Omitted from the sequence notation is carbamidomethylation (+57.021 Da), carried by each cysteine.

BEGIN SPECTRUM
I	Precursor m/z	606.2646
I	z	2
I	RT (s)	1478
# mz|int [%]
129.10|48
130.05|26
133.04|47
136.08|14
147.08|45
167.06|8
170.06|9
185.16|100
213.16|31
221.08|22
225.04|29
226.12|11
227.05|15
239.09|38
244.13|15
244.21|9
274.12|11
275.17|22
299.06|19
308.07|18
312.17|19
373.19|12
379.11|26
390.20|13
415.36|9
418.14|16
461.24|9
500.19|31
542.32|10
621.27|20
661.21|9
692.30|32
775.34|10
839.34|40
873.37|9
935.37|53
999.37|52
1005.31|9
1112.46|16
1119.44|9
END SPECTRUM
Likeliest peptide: VLCM(+15.99)ACADKQ - 0.99
PTMs: oxidation on M4
Calculated monoisotopic mass: 1210.5145 Da
Precursor mass error: +0.2 ppm
Intensity explained: 69%
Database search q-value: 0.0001
Organism: Entamoeba histolytica
Precursor neutral mass: 1210.515 Da
Residues whose order the peaks leave open: none
Peak identities:
| m/z | ion |
|---|---|
| 185.16 | a2 |
| 935.37 | y8-64 |
| 999.37 | y8 |
| 133.04 | C(cam) immonium |
| 147.08 | y1 |
| 839.34 | y7 |
| 692.30 | y6 |
| 213.16 | b2 |
| 500.19 | y8^2 |
| 130.05 | y1-17 |
| 379.11 | internal CM(+15.99)A |
| 275.17 | y2 |
| 621.27 | y5 |
| 308.07 | internal CM(+15.99) |
| 418.14 | internal ACAD |
| 1112.46 | y9 |
| 244.13 | internal DK |
| 390.20 | y3 |
| 373.19 | b3 |
| 274.12 | internal LC |
| 775.34 | y7-64 |
| 461.24 | y4 |

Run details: Sample origin: Entamoeba histolytica HM-1:IMSS. Recorded for this sample: strain: HM-1:IMSS; material: trophozoites; genotype: empty vector (pEhEx-HA mock); treatment: DSP crosslinking; medium: BIS medium; extract: anti-HA co-immunoprecipitation eluate. The protease used was trypsin. The spectra were recorded on Orbitrap Fusion Lumos.